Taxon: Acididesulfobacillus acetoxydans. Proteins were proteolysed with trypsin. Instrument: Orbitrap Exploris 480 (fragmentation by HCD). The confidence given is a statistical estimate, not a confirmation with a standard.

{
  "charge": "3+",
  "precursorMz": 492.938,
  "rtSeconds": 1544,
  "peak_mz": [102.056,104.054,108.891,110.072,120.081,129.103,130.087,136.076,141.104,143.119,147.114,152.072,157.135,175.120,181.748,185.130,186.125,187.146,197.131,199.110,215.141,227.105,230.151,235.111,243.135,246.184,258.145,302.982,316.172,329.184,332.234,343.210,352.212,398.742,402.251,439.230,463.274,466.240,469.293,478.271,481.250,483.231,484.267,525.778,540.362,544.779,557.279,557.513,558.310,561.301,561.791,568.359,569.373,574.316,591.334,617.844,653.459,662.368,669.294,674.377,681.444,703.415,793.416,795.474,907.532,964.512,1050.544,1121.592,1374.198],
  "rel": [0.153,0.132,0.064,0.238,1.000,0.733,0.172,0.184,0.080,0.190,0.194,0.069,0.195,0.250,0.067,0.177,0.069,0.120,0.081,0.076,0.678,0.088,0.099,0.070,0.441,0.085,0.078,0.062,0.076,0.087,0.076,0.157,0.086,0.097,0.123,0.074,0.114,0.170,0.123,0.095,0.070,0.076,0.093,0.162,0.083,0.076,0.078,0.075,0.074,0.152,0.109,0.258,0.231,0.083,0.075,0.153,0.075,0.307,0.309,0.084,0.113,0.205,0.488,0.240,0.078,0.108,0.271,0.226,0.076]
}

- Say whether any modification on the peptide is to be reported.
  Negative.

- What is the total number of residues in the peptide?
  Length: 14 residues.

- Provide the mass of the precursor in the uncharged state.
  1475.792 Da, i.e. (m/z − 1.00728) × 3.

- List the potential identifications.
  #1 IEIASGIMAQMGKK: 0.99

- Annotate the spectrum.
  102.056 = imm. E | 104.054 = imm. M | 129.103 = y1-H2O | 130.087 = y1-NH3 | 147.114 = y1 | 215.141 = a2 | 243.135 = b2 | 316.172 = int. IMA | 329.184 = int. IASG | 332.234 = y3 | 463.274 = y4 | 525.778 = y10^2 | 561.301 = y11^2 | 574.316 = y5-NH3 | 591.334 = y5 | 617.844 = y12^2 | 662.368 = y6 | 793.416 = y7 | 1050.544 = y10 | 1121.592 = y11

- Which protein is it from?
  Molybdopterin oxidoreductase Fe4S4 domain protein (DEACI_1011, A0A8S0W260), residues 584 to 597.

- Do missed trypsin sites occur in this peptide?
  The missed-cleavage count is 1, with no cut after K13.

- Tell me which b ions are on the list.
  b2.